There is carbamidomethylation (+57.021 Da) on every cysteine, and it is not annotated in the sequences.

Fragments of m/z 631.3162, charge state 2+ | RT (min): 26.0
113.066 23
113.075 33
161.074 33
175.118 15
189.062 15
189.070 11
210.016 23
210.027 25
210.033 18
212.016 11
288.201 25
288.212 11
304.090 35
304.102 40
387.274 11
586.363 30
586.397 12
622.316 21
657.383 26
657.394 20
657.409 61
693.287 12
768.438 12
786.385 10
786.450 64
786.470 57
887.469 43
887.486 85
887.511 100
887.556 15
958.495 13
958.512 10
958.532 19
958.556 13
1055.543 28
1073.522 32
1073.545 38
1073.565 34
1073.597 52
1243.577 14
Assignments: 161.074 -> a2, 175.118 -> y1, 189.070 -> b2, 288.201 -> y2, 304.102 -> b3, 387.274 -> y3, 586.363 -> y5, 622.316 -> prec-H2O²⁺, 657.409 -> y6, 768.438 -> y7-H2O, 786.450 -> y7, 887.486 -> y8, 958.532 -> y9, 1055.543 -> y10-H2O, 1073.565 -> y10
Suggested sequence: GMDATEAQAVLR (99%)
Modifications: none
Theoretical neutral mass: 1260.6132 Da
Share of listed intensity explained: 42%
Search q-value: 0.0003
Protein: Large ribosomal subunit protein uL22 (rplV, A0ABM9GR77)
Observed mass: 1260.618 Da

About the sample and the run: The sample was prepared from Streptomyces globisporus. Protease for the digest: trypsin. The experiment used TripleTOF 5600 as its mass spectrometer.